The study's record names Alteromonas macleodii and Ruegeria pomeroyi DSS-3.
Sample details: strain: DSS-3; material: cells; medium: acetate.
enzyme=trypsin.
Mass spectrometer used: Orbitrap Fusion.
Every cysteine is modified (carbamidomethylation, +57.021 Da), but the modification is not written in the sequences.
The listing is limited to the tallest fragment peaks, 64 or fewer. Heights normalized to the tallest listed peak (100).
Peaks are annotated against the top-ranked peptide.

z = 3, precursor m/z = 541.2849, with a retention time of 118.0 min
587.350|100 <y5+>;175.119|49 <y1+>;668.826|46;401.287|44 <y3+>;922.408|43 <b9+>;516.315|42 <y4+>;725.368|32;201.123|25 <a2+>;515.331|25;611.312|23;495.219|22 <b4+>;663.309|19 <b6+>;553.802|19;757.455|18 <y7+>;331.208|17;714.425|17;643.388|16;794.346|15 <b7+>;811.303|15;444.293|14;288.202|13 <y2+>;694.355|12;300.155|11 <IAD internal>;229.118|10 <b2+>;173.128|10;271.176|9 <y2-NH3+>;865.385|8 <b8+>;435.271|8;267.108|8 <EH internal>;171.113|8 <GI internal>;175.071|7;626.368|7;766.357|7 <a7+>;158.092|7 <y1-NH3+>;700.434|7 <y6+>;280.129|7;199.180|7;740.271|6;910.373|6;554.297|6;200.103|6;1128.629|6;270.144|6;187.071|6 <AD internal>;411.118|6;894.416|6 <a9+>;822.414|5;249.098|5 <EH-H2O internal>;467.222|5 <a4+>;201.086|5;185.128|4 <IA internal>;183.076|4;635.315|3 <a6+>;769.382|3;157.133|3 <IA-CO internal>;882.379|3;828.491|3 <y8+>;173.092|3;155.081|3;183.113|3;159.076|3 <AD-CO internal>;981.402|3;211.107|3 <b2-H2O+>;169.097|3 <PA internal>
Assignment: DLEHPAMAGIADLLR
Match probability: 0.99
Mods: none; Chemical formula: C70H116N20O22S; Intensity explained: 59%; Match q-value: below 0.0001